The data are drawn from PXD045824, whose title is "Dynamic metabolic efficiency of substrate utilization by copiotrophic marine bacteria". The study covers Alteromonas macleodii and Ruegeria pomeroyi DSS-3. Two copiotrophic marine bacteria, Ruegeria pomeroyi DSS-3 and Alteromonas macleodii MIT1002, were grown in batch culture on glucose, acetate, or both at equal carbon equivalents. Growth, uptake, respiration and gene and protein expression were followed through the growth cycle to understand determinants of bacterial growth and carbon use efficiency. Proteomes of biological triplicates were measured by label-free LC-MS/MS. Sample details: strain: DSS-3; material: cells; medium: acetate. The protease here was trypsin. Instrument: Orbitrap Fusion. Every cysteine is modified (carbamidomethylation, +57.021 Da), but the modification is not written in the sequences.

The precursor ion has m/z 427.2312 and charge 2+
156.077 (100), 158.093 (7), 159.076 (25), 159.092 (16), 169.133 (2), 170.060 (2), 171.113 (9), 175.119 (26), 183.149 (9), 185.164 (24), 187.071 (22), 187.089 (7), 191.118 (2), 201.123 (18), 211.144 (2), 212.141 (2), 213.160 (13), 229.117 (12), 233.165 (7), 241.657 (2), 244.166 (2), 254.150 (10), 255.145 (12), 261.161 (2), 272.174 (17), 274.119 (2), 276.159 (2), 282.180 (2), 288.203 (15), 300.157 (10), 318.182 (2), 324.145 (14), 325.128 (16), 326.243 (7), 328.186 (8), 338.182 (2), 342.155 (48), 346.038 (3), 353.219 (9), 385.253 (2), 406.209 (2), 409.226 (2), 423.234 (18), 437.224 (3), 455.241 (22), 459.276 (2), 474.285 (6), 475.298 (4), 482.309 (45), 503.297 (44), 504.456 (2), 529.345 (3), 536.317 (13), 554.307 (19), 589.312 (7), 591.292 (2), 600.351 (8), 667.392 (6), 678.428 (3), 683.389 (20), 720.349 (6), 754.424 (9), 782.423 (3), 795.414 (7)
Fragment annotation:
156.08 y1
342.16 y2
159.08 a2
187.07 b2
455.24 y3
554.31 y4
159.09 W immonium
324.15 y2-H2O
300.16 b3
328.19 internal DLV
326.24 internal LVL
667.39 y5
782.42 y6
Best candidate: ADLVLWH
Confidence in the match: almost certain
Molecular formula: C41H60N10O10
Theoretical neutral mass: 852.4494 Da
Explained intensity: 40%
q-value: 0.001
Source protein: Manganese ABC transporter, periplasmic protein (sitA, Q5LN46)
Location: 75-81
Observed mass: 852.448 Da
Cleavage: one end was not made by the enzyme